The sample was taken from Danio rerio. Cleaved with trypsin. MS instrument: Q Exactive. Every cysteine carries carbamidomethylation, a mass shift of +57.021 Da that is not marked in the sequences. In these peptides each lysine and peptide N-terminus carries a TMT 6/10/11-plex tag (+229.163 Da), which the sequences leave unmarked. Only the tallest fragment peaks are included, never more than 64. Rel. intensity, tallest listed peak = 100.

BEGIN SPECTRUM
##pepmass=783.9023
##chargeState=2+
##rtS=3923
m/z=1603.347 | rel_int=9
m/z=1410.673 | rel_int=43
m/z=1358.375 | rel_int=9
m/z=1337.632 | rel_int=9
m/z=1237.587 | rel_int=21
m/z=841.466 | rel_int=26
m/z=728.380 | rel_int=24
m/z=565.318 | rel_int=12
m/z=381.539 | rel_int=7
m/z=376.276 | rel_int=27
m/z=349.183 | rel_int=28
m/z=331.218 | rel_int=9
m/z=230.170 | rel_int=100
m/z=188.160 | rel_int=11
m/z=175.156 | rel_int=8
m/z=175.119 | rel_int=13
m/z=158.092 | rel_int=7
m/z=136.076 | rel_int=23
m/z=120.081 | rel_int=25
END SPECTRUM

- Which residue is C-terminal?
  Arginine (R).

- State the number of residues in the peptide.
  Length: 11 residues.

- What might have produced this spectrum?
  #1 TFSYLFTESSR | 99%

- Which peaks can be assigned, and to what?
  y1 175.119 | y3 349.183 | b1 331.218 | b3 565.318 | b4 728.380 | b5 841.466 | y1-NH3 158.092 | imm(F) 120.081 | imm(Y) 136.076 | intact tag 230.170

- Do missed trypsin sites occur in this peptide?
  Zero.

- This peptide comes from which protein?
  Carboxylic ester hydrolase (cel.1, Q7SXC0), residues 429 to 439.